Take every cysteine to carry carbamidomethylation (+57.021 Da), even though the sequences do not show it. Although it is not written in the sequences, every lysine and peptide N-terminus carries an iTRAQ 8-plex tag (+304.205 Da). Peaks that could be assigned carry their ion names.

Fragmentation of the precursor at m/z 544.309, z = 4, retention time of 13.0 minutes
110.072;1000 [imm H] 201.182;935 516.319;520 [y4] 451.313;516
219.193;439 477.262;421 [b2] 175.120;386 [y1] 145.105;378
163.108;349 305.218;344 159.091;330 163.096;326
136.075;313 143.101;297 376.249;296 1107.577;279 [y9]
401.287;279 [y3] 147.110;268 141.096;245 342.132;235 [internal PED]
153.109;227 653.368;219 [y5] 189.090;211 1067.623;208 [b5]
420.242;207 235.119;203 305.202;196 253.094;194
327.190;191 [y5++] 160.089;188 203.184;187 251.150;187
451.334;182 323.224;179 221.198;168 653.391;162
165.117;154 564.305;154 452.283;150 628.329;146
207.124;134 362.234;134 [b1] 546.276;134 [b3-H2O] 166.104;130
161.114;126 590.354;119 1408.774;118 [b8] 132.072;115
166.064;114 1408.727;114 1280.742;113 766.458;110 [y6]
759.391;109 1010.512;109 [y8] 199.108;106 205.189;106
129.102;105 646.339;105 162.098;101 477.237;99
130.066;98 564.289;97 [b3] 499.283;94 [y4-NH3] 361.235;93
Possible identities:
1) GN[+0.9840]SAKPEDLHDIIR, 99%
Elemental formula: C80[13C]14H156N26[15N]2O30; Intensity explained: 31%; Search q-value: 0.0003; Residues the ladder does not order: A4-K5, E7-D8

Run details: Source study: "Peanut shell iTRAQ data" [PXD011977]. The sample material stems from Arachis hypogaea. Sample conditions: run type: fraction series; material: shell; extract: high-pH reversed-phase peptide fraction; itraq channels: mixed treatment conditions. Peptides were produced with trypsin as the protease. Acquisition was done on TripleTOF 5600.